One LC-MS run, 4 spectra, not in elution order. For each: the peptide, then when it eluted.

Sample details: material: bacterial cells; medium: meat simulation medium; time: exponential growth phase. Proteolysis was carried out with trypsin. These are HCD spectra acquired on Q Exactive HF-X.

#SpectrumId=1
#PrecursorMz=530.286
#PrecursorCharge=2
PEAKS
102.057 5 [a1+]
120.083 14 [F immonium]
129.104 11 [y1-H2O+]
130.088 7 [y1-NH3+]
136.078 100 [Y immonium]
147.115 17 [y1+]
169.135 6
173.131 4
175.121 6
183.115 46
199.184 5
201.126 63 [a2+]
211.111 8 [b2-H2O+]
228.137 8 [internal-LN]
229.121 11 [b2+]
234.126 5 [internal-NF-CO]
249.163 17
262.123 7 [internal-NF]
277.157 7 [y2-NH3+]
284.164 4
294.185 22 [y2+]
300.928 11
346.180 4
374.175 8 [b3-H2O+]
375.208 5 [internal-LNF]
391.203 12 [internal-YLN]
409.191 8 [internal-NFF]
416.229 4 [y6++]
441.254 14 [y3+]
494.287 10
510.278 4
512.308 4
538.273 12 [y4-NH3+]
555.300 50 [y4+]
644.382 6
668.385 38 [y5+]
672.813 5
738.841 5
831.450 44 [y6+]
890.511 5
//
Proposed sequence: EVYLNFFK
Match confidence: 0.99
RT: 56.6 min

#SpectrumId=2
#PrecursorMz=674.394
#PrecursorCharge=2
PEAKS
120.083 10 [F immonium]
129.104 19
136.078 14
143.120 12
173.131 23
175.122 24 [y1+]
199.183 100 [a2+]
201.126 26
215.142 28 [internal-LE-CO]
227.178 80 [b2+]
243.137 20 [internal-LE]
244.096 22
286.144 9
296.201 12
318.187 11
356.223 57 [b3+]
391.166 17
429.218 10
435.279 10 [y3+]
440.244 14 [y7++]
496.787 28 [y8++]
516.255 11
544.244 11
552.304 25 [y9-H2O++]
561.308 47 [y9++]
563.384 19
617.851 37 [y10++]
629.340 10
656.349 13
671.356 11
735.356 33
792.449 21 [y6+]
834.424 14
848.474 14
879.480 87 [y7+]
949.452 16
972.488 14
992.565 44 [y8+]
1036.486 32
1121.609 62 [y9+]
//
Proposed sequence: LLEISNDKFIR
Match confidence: 0.99
Probably co-isolated: LSISDVGDM[Oxidation]IQR [z=2] - 201.126 b2+, 735.356 y6+, 834.424 y7+, 949.452 y8+, 1036.486 y9+
RT: 45.9 min

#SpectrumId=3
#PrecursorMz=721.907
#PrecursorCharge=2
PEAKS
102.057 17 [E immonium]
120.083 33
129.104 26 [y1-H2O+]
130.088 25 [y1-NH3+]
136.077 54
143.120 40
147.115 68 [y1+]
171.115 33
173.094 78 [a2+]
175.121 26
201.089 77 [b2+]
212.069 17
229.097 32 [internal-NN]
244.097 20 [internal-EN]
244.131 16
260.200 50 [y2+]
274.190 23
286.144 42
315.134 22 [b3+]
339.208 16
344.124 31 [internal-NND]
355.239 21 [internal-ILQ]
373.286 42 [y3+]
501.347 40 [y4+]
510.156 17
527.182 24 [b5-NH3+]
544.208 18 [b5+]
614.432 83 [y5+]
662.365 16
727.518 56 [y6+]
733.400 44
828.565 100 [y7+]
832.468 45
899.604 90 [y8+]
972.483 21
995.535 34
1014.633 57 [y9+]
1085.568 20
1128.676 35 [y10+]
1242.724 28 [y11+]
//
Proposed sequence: AENNDATILQLLK
Match confidence: 0.99
Probably co-isolated: GLDYYVAMEAALK [z=2] - 171.115 b2+, 286.144 b3+, 662.365 y6+, 733.400 y7+, 832.468 y8+, 995.535 y9+
RT: 58.4 min

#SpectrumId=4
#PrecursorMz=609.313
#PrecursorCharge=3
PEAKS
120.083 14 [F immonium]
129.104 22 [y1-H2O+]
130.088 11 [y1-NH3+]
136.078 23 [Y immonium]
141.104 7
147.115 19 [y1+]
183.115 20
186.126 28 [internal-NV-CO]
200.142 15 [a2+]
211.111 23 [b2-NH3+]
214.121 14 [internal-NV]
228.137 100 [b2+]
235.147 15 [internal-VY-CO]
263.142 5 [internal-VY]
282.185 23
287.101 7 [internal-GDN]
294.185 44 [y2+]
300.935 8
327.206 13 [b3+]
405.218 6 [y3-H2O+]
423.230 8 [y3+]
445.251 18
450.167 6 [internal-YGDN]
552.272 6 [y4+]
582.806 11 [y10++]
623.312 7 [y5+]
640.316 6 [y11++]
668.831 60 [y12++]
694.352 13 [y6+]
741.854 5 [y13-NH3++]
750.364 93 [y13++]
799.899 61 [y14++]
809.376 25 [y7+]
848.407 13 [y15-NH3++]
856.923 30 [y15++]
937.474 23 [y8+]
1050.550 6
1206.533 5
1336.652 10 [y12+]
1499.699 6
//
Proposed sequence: INVYGDNLKDAAEEFK
Match confidence: 0.99
RT: 47.9 min